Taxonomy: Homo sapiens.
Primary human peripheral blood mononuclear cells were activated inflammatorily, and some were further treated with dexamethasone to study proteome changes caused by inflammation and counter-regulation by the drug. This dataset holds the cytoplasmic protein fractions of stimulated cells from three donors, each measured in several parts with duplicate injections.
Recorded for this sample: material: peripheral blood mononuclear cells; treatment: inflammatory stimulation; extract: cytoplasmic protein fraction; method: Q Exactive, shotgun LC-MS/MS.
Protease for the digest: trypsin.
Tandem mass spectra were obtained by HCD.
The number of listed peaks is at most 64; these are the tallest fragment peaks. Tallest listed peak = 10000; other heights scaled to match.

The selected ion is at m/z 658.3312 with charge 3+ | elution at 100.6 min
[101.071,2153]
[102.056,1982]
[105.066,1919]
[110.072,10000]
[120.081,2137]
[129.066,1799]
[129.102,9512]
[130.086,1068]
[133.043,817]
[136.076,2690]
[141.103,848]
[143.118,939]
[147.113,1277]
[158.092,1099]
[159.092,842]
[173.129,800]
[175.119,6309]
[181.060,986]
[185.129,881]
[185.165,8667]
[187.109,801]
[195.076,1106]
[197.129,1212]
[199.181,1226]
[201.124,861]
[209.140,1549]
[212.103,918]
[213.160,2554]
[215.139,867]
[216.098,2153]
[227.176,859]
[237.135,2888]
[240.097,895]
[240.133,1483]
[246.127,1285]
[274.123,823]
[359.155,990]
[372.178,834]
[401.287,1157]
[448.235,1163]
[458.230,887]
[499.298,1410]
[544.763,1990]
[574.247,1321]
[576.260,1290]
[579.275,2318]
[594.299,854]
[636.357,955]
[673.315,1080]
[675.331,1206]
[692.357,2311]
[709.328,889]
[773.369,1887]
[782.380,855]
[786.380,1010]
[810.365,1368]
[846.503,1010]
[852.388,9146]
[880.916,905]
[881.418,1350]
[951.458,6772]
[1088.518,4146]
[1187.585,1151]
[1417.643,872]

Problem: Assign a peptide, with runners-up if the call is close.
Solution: IVSQKDDVHVC[Carbamidomethyl]IMC[Carbamidomethyl]LR
ID confidence: 99%

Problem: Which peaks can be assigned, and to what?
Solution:
101.071  immonium Q
110.072  immonium H
133.043  immonium C(cam)
158.092  y1-NH3
175.119  y1
185.165  a2
187.109  internal VS
209.140  internal VH-CO
213.160  b2
216.098  internal SQ
237.135  internal VH
246.127  internal C[Carbamidomethyl]I-CO
274.123  internal C[Carbamidomethyl]I
359.155  internal KDD
448.235  y3
544.763  y8(2+)
579.275  y4
594.299  y9(2+)
675.331  y5-NH3
692.357  y5
709.328  y11(2+)
773.369  y12(2+)
852.388  y6
880.916  y14(2+)
881.418  y14(2+) 13C
951.458  y7
1088.518  y8
1187.585  y9
1417.643  y11

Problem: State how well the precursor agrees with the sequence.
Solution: Referenced to the computed m/z of 658.3304, the error is +1.3 ppm.

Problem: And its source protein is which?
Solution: Formin-like protein 1 (FMNL1, O95466), residues 220 to 235.

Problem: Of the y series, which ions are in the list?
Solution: y1, y3, y4, y5, y6, y7, y8, y9, y11, y12 and y14.

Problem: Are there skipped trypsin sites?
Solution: Cleavage was missed after K5, for a total of 1.